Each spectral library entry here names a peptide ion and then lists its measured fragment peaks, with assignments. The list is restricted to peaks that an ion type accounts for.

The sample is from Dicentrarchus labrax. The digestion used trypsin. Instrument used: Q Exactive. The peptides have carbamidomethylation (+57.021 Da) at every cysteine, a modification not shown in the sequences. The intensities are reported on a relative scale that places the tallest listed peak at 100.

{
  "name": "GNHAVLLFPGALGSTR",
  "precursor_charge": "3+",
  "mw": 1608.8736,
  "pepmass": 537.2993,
  "mz_array": [120.0810,127.0867,155.0815,158.0925,175.1191,199.1805,209.1032,226.1185,227.1755,259.1400,291.1198,308.1719,309.1305,339.2032,352.1725,363.1979,379.7112,380.1677,403.1929,420.2199,421.2552,451.2413,462.2101,479.2361,533.3041,564.3244,575.2920,592.3199,604.3413,643.3517,661.3622,677.4102,688.3771,705.4038,711.3964,758.4149,824.4779,835.4489,852.4722,905.4835],
  "intensity_array": [91,10,28,4,14,5,4,31,3,3,5,3,7,8,3,4,36,16,3,52,3,4,3,24,30,4,4,37,26,3,82,6,4,33,3,100,4,3,15,4],
  "annotation": ["immonium F","int. PG-CO","int. PG","y1-NH3","y1","int. LL-CO","int. HA","int. PGA","int. LL","y2-NH3","b3-H2O","int. HAV","b3","int. PGAL","a4","y3","y8^2","b4","y4-NH3","y4","int. HAVL","a5","b5-NH3","b5","y5","a6","b6-NH3","b6","y6","y7-H2O","y7","a7","b7-NH3","b7","y14-NH3^2","y8","a8","b8-NH3","b8","y9"]
}
Confidence in the match: 0.99